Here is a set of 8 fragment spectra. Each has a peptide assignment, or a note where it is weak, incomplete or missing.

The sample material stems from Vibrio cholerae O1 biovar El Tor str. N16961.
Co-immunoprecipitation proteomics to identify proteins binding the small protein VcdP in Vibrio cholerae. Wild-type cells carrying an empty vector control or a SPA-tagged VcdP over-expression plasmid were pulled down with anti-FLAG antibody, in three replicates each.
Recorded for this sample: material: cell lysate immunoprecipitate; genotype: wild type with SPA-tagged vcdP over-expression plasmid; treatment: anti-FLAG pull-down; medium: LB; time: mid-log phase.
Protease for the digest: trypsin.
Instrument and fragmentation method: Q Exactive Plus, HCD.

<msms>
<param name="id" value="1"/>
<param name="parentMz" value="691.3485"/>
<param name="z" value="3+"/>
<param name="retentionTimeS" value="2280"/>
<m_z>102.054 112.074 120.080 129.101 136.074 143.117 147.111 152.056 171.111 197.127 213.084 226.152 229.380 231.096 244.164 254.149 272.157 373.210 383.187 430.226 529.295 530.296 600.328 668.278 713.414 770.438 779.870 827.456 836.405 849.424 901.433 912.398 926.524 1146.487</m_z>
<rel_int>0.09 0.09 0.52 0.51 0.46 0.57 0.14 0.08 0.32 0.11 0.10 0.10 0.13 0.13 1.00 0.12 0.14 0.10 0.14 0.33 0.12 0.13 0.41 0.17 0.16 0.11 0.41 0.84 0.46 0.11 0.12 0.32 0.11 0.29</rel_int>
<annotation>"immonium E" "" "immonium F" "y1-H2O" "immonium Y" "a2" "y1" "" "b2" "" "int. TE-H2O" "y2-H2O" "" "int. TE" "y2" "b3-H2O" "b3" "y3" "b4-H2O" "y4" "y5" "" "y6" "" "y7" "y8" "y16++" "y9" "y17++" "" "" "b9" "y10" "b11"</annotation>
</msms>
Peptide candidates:
#1 GLTEIGFDGYAVGGLAVGEPK with a sodium ion in place of a proton (+21.982 Da); the site is not settled (confidence 0.90)
Source protein: Queuine tRNA-ribosyltransferase (tgt, Q9KTY9)
Precursor neutral mass: 2071.024 Da

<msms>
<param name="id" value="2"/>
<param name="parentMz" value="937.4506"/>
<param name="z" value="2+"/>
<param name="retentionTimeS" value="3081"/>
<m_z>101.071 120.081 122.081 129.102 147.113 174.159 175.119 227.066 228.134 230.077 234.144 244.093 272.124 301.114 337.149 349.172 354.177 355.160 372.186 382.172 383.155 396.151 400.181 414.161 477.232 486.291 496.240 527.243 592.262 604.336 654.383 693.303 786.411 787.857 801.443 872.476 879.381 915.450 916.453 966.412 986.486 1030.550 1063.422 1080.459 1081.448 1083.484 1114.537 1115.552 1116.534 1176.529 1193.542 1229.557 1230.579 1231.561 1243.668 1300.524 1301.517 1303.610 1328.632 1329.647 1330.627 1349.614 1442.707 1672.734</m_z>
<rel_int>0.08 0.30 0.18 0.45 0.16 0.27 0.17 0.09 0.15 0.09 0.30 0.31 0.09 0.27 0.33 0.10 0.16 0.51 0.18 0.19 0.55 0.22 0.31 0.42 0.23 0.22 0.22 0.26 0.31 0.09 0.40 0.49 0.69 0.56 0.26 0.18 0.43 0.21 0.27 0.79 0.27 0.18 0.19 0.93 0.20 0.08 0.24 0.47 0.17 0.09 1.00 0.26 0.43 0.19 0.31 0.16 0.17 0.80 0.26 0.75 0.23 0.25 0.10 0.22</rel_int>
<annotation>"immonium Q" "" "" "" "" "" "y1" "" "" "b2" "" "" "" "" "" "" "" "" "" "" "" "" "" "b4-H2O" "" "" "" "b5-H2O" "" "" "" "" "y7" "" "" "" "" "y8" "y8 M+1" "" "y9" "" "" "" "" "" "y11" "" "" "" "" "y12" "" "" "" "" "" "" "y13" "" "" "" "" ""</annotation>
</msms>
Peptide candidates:
#1 DNTTIVDGAAEPSALQDR isolated at M+1 (confidence 0.90)
Formula: C76H125N23O32
Monoisotopic mass: 1871.8861 Da
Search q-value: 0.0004
Source protein: Chaperonin GroEL 2 (groEL2, Q9KLC6)
Precursor neutral mass: 1872.887 Da (M+1 peak)

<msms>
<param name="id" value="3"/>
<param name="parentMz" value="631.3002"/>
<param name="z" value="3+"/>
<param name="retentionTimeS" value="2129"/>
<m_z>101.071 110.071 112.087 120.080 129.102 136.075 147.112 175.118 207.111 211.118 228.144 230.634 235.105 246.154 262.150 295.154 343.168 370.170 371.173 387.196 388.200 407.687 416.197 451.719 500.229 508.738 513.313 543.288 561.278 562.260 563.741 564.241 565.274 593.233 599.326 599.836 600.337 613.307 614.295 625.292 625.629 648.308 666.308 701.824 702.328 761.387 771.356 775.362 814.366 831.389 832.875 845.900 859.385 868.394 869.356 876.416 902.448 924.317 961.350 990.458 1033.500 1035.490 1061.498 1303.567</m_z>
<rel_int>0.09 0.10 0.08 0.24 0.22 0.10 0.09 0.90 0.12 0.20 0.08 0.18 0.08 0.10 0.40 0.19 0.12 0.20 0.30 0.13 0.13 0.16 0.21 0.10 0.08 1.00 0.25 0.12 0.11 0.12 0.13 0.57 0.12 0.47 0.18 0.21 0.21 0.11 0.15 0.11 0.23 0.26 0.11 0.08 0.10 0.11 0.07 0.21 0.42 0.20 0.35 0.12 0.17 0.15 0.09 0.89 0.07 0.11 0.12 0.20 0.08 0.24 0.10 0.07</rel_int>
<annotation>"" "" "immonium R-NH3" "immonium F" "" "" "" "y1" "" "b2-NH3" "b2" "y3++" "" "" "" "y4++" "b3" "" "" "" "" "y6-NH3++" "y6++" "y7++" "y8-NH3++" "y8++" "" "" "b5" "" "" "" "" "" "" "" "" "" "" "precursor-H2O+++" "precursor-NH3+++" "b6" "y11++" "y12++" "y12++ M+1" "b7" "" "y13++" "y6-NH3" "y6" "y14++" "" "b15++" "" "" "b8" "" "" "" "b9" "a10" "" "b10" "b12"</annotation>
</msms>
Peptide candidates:
#1 ARDFASIDNAP[+15.9949]EERER (confidence 0.75)
Precursor neutral mass: 1890.879 Da

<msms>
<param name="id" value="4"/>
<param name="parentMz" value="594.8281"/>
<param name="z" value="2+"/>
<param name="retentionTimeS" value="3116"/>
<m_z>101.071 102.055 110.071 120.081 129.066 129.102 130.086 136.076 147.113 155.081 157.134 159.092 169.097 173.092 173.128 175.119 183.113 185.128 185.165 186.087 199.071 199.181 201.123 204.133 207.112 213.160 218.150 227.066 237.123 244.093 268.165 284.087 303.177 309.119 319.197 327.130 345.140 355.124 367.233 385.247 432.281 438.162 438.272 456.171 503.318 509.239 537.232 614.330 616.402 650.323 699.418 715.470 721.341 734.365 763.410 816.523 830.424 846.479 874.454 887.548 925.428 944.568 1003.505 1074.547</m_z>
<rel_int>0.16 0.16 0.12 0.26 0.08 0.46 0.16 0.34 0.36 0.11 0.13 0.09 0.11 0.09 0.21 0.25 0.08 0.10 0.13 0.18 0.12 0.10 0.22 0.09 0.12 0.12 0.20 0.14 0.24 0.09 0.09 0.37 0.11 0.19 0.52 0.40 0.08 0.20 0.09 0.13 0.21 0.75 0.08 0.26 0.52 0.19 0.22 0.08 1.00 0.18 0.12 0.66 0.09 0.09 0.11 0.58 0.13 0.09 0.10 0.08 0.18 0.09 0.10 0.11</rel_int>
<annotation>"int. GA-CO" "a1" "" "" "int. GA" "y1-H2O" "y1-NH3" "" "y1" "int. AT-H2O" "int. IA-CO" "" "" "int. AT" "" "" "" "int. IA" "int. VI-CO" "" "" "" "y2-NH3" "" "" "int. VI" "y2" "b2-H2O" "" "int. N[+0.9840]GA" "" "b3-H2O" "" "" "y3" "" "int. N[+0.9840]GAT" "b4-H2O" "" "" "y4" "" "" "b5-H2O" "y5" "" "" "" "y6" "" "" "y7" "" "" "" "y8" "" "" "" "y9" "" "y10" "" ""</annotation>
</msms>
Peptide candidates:
#1 EN[+0.9840]GATVIAITAK (confidence 0.98)
Formula: C51H89N13O19
Monoisotopic mass: 1187.6398 Da
Mass error: +1.6 ppm
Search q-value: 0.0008
Source protein: HTH-type transcriptional regulator HexR (VC_1148, Q9KSV8)
Precursor neutral mass: 1187.642 Da

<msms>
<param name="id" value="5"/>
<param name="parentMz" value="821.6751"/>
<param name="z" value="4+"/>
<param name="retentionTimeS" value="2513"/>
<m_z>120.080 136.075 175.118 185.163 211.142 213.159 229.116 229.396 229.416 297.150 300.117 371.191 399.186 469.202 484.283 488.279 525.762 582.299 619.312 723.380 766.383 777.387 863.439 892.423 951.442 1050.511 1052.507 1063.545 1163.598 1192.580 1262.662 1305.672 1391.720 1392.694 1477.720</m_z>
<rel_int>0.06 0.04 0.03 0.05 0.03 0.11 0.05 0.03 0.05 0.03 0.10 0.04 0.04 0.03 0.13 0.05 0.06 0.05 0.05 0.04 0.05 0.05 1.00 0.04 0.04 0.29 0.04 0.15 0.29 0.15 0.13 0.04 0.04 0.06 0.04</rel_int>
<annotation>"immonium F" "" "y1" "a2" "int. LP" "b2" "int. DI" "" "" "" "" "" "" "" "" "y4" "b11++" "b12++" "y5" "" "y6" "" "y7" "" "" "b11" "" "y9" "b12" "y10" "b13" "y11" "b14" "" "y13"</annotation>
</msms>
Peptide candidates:
#1 VIAGSEGHDIAIVEVGGTVGDIESLPFMEAIR isolated at M+2 (confidence 0.90)
Formula: C144H233N37O48S
Monoisotopic mass: 3280.6649 Da
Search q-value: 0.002
Source protein: CTP synthase (pyrG, Q9KPC4)
Precursor neutral mass: 3282.671 Da (M+2 peak)

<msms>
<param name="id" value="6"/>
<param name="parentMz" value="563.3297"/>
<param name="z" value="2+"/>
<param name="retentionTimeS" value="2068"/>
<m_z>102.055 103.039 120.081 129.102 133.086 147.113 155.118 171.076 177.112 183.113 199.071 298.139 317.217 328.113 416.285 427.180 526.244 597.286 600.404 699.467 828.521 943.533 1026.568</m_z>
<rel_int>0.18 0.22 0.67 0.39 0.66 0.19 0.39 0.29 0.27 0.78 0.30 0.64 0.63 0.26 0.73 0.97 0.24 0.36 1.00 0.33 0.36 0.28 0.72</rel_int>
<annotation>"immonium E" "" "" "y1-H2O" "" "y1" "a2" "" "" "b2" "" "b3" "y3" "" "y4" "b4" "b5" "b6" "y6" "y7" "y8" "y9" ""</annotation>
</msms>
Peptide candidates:
#1 [+26.0157]-VGDEVAIVGIK (confidence 0.85)
Monoisotopic mass: 1124.6441 Da
Mass error: +0.6 ppm
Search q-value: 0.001
Precursor neutral mass: 1124.645 Da

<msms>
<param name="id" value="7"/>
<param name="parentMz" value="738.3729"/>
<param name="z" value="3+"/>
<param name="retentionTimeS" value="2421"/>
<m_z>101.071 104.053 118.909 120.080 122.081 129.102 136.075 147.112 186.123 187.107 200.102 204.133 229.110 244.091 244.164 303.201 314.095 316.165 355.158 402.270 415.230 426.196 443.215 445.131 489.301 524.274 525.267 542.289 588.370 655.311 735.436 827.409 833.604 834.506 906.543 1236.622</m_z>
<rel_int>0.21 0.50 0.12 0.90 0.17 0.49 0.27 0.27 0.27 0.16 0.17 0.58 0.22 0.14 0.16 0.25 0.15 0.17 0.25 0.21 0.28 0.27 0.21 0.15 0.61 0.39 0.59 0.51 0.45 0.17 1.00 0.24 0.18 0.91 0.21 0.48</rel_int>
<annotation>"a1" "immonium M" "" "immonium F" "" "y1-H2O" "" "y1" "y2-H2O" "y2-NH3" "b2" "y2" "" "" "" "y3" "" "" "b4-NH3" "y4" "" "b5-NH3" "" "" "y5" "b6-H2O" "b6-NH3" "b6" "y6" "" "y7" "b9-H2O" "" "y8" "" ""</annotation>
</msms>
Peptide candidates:
#1 QATAAVMATMDDTAVFVSVVGK isolated at M+1 (confidence 0.90)
Formula: C95H158N24O32S2
Monoisotopic mass: 2211.0915 Da
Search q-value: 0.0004
Source protein: Polyribonucleotide nucleotidyltransferase (pnp, Q9KU76)
Precursor neutral mass: 2212.097 Da (M+1 peak)

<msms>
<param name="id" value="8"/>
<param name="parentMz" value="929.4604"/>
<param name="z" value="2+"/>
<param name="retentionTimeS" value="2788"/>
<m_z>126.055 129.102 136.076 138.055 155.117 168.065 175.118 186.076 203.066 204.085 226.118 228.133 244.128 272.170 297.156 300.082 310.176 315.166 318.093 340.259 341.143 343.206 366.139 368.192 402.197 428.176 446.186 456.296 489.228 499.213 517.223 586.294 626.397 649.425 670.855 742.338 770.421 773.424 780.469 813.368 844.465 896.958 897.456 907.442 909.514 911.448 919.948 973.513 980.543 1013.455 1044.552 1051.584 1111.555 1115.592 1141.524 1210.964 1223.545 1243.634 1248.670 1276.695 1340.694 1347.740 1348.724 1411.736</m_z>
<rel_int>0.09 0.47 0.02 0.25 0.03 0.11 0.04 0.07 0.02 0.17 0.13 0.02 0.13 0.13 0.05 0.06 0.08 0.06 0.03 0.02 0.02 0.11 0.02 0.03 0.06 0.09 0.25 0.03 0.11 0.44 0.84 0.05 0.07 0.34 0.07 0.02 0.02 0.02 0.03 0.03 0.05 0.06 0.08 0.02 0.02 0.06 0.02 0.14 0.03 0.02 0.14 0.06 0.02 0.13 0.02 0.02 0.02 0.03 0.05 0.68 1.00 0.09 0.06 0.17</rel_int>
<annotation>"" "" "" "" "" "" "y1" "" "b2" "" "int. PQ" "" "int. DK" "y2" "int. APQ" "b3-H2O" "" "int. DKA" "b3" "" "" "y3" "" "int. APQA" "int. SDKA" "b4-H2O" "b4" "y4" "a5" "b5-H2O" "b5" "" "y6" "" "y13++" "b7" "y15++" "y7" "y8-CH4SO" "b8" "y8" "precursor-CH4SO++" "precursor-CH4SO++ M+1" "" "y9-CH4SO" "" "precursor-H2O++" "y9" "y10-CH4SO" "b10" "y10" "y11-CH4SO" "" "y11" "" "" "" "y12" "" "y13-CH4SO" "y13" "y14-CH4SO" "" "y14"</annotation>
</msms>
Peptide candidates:
#1 DSDKAPQAAEAM[+15.9949]GLIAPR isolated at M+1 (confidence 0.99)
Formula: C77H129N23O28S
Monoisotopic mass: 1855.9098 Da
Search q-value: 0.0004
Source protein: Acetyl-coenzyme A carboxylase carboxyl transferase subunit alpha (accA, Q9KPW8)
Precursor neutral mass: 1856.906 Da (M+1 peak)